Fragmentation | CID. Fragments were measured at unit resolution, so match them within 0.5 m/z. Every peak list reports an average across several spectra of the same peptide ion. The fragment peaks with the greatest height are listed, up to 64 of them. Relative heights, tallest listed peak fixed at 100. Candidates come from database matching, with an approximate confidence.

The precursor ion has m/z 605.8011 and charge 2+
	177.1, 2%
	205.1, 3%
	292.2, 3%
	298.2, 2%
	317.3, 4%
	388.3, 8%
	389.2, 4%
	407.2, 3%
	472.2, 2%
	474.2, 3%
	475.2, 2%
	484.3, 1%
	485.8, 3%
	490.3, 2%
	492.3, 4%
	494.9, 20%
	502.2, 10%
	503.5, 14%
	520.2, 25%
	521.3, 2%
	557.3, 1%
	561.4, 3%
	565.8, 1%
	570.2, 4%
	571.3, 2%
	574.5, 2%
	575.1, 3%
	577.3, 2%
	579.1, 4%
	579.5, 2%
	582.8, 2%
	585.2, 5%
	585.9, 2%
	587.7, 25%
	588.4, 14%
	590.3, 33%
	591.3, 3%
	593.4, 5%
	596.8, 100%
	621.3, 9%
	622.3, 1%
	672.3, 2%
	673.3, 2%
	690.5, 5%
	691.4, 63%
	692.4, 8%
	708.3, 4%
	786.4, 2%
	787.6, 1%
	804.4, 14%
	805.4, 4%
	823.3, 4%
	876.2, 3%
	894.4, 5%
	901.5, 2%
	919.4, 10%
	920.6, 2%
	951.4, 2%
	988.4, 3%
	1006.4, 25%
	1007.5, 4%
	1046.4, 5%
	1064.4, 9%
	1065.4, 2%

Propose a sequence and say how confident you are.
GFSDLTSDAGLK 99%

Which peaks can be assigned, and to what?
[(177.1, "a2"), (205.1, "b2"), (292.2, "b3"), (317.3, "y3"), (388.3, "y4"), (407.2, "b4"), (492.3, "a5"), (494.9, "y10-H2O++"), (502.2, "b5-H2O"), (520.2, "b5"), (521.3, "b5 13C"), (590.3, "y6"), (591.3, "y6 13C"), (596.8, "prec-H2O++"), (621.3, "b6"), (622.3, "b6 13C"), (691.4, "y7"), (692.4, "y7 13C"), (708.3, "b7"), (786.4, "y8-H2O"), (804.4, "y8"), (823.3, "b8"), (894.4, "b9"), (901.5, "y9-H2O"), (919.4, "y9"), (920.6, "y9 13C"), (951.4, "b10"), (988.4, "y10-H2O"), (1006.4, "y10"), (1007.5, "y10 13C"), (1046.4, "b11-H2O"), (1064.4, "b11"), (1065.4, "b11 13C")]